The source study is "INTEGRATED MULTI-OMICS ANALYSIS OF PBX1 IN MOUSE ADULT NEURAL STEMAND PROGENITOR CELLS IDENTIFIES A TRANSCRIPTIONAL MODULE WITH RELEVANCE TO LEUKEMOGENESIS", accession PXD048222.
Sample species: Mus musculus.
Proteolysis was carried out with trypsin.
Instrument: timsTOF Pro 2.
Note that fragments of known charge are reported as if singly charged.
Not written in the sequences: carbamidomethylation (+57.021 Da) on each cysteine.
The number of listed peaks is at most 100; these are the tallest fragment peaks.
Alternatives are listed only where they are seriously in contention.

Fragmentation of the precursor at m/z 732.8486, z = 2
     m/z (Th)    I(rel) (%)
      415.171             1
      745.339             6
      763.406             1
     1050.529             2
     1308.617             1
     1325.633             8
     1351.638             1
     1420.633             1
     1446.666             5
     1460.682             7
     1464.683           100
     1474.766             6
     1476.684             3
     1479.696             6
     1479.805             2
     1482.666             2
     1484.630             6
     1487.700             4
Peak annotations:
415.171  b4
763.406  y7
1050.529  y10
1464.683  prec
Candidate peptides:
- GGHYGETVATGPYR: 60%